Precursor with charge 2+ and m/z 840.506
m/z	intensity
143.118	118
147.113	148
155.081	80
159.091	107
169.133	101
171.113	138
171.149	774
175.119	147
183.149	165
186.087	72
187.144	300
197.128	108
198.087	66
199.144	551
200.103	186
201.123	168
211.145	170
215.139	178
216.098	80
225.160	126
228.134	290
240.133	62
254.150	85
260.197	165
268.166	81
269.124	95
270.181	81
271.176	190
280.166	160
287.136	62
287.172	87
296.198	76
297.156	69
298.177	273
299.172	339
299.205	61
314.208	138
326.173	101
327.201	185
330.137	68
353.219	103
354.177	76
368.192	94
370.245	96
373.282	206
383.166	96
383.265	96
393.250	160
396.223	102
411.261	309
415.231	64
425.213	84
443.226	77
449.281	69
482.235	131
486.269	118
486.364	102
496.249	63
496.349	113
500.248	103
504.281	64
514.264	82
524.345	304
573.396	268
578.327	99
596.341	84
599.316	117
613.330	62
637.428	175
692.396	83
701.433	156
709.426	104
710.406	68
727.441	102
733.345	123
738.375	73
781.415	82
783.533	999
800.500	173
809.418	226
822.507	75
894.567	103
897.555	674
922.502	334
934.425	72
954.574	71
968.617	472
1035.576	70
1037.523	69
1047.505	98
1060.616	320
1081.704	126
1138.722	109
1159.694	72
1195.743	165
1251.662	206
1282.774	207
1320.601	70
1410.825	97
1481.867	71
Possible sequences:
  VVAGASGGIGQPLSLLLK (confidence 0.99)
Molecular formula: C76H134N20O22
Calculated mass: 1678.9982 Da
Intensity explained: 48%
Backbone bonds with an ion: 14 of 17
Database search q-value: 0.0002
Protein match: Malate dehydrogenase (MMYC01_208762, A0A175VPT8)
Residues: 5-22
Termini: one end was not made by the enzyme
Order not shown by the fragments: G10-Q11, P12-L13
Matched peaks: {"783.533": "y7", "171.149": "a2", "199.144": "b2", "968.617": "y9", "299.172": "int IGQ", "411.261": "int PLSL", "524.345": "int PLSLL", "228.134": "int VAG", "298.177": "int PLS", "573.396": "y5", "1282.774": "y13", "373.282": "y3", "200.103": "int AGA", "327.201": "b4", "637.428": "int PLSLLL", "1195.743": "y12", "260.197": "y2", "280.166": "int PLS-18", "147.113": "y1", "314.208": "int LSL", "1081.704": "y10", "599.316": "b8", "1138.722": "y11", "894.567": "y8-17", "396.223": "int IGQP", "486.364": "y4", "1410.825": "y15", "270.181": "b3", "216.098": "int GAS", "296.198": "int LSL-18", "1481.867": "y16", "198.087": "int GAS-18", "287.136": "int AGAS"}

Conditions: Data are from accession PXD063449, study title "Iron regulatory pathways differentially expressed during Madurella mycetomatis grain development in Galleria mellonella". The sample under study is from Madurella mycetomatis. Madurella mycetomatis grain formation was studied in a Galleria mellonella larval infection model by transcriptomics. The protease used was trypsin. Precursors were fragmented using HCD; instrument: Q Exactive.